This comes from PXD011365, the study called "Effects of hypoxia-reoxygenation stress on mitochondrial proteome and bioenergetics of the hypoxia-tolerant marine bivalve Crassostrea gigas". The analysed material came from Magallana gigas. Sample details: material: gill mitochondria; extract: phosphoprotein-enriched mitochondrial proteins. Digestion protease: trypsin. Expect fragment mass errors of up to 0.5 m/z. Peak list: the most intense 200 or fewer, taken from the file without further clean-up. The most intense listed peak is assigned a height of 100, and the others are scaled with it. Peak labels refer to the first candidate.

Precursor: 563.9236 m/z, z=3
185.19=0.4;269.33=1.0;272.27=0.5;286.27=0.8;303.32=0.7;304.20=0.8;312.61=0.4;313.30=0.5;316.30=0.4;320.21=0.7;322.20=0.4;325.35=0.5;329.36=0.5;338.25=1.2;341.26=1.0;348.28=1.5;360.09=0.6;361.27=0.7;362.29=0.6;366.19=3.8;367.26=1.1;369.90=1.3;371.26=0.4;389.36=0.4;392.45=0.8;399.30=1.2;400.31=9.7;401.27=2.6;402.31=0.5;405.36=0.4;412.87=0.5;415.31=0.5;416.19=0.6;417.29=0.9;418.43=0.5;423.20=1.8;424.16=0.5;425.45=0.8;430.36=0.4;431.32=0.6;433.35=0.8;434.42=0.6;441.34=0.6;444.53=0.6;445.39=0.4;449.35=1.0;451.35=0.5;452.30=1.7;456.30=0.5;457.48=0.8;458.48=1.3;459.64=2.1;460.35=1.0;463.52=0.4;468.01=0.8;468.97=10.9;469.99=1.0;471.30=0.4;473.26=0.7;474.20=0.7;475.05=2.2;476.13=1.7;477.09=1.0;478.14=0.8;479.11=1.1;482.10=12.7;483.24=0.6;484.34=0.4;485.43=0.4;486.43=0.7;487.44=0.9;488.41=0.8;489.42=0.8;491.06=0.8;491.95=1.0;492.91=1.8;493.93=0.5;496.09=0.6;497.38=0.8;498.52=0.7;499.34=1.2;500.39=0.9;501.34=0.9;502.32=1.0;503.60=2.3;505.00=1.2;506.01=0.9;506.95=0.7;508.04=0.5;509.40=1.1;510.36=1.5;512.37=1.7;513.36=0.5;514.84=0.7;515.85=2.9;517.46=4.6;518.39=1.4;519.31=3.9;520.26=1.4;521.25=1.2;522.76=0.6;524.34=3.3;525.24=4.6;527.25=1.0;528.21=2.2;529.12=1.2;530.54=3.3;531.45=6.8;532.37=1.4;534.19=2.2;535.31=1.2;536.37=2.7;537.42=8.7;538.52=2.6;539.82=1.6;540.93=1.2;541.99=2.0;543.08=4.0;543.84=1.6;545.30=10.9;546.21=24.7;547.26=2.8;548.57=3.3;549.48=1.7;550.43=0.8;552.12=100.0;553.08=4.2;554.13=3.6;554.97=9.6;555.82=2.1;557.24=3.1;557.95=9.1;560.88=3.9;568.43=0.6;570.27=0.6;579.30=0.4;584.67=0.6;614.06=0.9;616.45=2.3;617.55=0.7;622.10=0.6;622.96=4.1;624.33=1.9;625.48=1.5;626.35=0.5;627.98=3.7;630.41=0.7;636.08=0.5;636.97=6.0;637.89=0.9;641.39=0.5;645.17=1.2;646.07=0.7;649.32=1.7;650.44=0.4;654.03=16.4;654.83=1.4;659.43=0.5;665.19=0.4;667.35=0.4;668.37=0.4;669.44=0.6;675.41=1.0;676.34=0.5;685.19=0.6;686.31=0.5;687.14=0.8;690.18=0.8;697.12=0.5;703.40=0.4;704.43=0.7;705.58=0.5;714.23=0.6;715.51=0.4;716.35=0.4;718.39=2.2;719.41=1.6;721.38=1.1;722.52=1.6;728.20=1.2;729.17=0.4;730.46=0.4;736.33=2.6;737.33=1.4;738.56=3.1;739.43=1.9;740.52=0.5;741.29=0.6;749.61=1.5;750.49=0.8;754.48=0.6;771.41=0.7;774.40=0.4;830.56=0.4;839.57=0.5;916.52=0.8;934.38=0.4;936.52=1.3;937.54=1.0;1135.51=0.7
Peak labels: 468.97 [b(8)(2+)]; 524.34 [b(9)-H2O(2+)]; 552.12 [y(9)(2+)]; 557.95 [precursor-H2O(3+)]; 616.45 [y(10)(2+)]; 736.33 [y(6)-NH3]; 737.33 [y(6)-NH3 13C]
Possible identities:
1) TDELEVYSQSESFR - fair
Observed mass: 1688.749 Da